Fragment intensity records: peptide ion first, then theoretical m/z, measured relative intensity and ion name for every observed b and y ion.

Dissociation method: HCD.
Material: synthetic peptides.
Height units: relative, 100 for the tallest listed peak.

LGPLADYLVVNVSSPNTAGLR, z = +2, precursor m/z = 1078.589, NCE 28
```text
175.119 = 7 = y1+
268.166 = 14 = b3+
288.203 = 2 = y2+
345.224 = 10 = y3+
381.250 = 7 = b4+
416.262 = 6 = y4+
452.287 = 18 = b5+
517.309 = 5 = y5+
567.314 = 19 = b6+
631.352 = 3 = y6+
728.405 = 46 = y7+
730.377 = 33 = b7+
815.437 = 42 = y8+
843.461 = 36 = b8+
902.469 = 87 = y9+
942.529 = 38 = b9+
993.536 = 8 = y19++
1001.537 = 27 = y10+
1041.598 = 21 = b10+
1115.580 = 90 = y11+
1155.641 = 7 = b11+
1214.649 = 100 = y12+
1254.709 = 12 = b12+
1313.717 = 63 = y13+
1341.741 = 3 = b13+
1426.801 = 32 = y14+
1428.773 = 8 = b14+
1589.865 = 17 = y15+
1704.891 = 18 = y16+
1775.929 = 7 = y17+
```

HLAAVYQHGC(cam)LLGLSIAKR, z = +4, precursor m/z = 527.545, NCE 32
```text
175.119 = 25 = y1+
187.629 = 3 = y3++
244.171 = 11 = y4++
251.150 = 57 = b2+
287.687 = 31 = y5++
303.214 = 11 = y2+
322.187 = 6 = b3+
328.182 = 1 = b6++
344.229 = 7 = y6++
372.740 = 10 = y7++
374.251 = 59 = y3+
393.224 = 12 = b4+
429.282 = 3 = y8++
442.255 = 6 = y12+++
460.741 = 6 = b8++
485.824 = 1 = y9++
487.335 = 39 = y4+
489.251 = 6 = b9++
492.293 = 22 = b5+
539.296 = 3 = y14+++
540.949 = 3 = b15+++
565.839 = 1 = y10++
569.267 = 82 = b10++
572.319 = 5 = y15+++
574.367 = 100 = y5+
594.350 = 12 = y11++
595.998 = 4 = y16+++
619.677 = 9 = y17+++
625.809 = 67 = b11++
655.356 = 10 = b6+
657.372 = 3 = y18+++
662.880 = 25 = y12++
682.351 = 19 = b12++
687.451 = 13 = y6+
710.861 = 67 = b13++
744.473 = 59 = y7+
767.403 = 8 = b14++
783.415 = 11 = b7+
808.440 = 8 = y14++
810.919 = 6 = b15++
857.557 = 8 = y8+
857.975 = 6 = y15++
893.493 = 6 = y16++
920.474 = 2 = b8+
929.012 = 3 = y17++
970.641 = 2 = y9+
1187.693 = 3 = y11+
```

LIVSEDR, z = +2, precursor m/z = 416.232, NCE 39
```text
175.119 = 69 = y1+
227.175 = 17 = b2+
290.146 = 40 = y2+
419.188 = 6 = y3+
506.221 = 43 = y4+
605.289 = 100 = y5+
718.373 = 11 = y6+
```

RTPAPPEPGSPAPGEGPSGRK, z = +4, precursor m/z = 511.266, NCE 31
```text
147.113 = 1 = y1+
178.108 = 1 = b3++
213.627 = 1 = b4++
258.156 = 1 = b2+
262.153 = 28 = b5++
272.664 = 3 = y5++
301.174 = 7 = y6++
310.679 = 8 = b6++
319.170 = 1 = y10+++
351.521 = 2 = y11+++
355.209 = 1 = b3+
360.235 = 1 = y3+
365.696 = 1 = y7++
375.201 = 3 = b7++
380.532 = 1 = y12+++
394.206 = 1 = y8++
423.727 = 1 = b8++
426.246 = 100 = b4+
431.890 = 30 = y14+++
442.733 = 35 = y9++
447.267 = 1 = y4+
478.251 = 4 = y10++
495.754 = 1 = b10++
507.255 = 1 = y16+++
523.299 = 7 = b5+
526.778 = 22 = y11++
539.606 = 4 = y17+++
544.320 = 6 = y5+
570.294 = 9 = y12++
598.805 = 11 = y13++
601.342 = 11 = y6+
620.352 = 1 = b6+
629.318 = 1 = y20+++
647.331 = 76 = y14++
711.852 = 2 = y15++
730.384 = 2 = y7+
749.394 = 36 = b7+
760.379 = 8 = y16++
787.406 = 5 = y8+
808.905 = 1 = y17++
884.458 = 23 = y9+
903.468 = 1 = b9+
955.496 = 3 = y10+
990.500 = 1 = b10+
1052.548 = 6 = y11+
1139.580 = 1 = y12+
1196.602 = 1 = y13+
1293.655 = 1 = y14+
```

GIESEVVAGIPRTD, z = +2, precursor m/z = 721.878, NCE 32
```text
134.045 = 1 = y1+
171.113 = 22 = b2+
235.092 = 1 = y2+
300.155 = 12 = b3+
387.187 = 8 = b4+
391.194 = 2 = y3+
488.246 = 100 = y4+
516.230 = 9 = b5+
601.330 = 12 = y5+
615.298 = 13 = b6+
658.352 = 82 = y6+
714.367 = 4 = b7+
729.389 = 81 = y7+
785.404 = 3 = b8+
828.457 = 79 = y8+
842.425 = 3 = b9+
927.526 = 39 = y9+
955.509 = 1 = b10+
1056.568 = 10 = y10+
1143.600 = 18 = y11+
1272.643 = 7 = y12+
```